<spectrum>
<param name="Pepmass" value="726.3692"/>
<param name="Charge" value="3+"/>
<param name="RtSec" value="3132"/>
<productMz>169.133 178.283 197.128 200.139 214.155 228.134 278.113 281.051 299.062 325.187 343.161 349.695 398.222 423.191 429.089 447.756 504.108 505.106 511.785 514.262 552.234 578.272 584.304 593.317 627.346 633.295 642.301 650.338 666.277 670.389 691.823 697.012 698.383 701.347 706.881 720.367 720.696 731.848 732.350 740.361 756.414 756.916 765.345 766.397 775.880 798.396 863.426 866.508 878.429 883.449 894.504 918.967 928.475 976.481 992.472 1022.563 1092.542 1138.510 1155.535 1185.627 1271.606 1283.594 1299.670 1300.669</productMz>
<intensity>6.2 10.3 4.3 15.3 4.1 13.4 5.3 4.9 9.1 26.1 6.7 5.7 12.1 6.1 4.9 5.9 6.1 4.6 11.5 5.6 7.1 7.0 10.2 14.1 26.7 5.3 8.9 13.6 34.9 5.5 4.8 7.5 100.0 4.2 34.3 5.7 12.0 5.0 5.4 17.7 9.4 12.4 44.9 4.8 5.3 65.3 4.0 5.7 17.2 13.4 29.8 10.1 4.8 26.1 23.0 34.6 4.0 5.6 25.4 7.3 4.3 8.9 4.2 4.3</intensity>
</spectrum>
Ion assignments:
y3 423.191
y4 552.234
y5 666.277
y6 765.345
y7 878.429
y8 992.472
y9 1155.535
y9^2+ 578.272
y10 1283.594
y10^2+ 642.301
y12^2+ 740.361
y13^2+ 775.880
b4 514.262
b5 627.346
b6 698.383
b6^2+ 349.695
b7^2+ 398.222
b8 894.504
b8^2+ 447.756
b9 1022.563
b9^2+ 511.785
b10 1185.627
b10^2+ 593.317
b11 1299.670
b11^2+ 650.338
b12^2+ 706.881
b13^2+ 756.414
y6-64 701.347
y8-64 928.475
y9-17 1138.510
y10-18^2+ 633.295
y12-17^2+ 731.848
a6 670.389
a8 866.508
prec-18^3+ 720.367
prec-17^3+ 720.696
internal-PV-28 169.133
internal-PV 197.128
internal-VQ-28 200.139
internal-VQ 228.134
internal-YN 278.113
internal-PVQ 325.187
internal-VNE 343.161
y12-17^2+ iso1 732.350
b13^2+ iso1 756.916
b11 iso1 1300.669
Top hit: REDLIAPVQYNLVNEM(ox)EK
Assignment confidence: firm
Formula: C94H153N25O32S; Monoisotopic mass: 2176.0834 Da; Error: +1.1 ppm; Backbone bonds with an ion: 12 of 17; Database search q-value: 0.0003; Observed mass: 2176.086 Da

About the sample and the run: Taxonomy: Bacillus subtilis subsp. subtilis str. 168. Cleaved with trypsin. Measured on Orbitrap Fusion Lumos.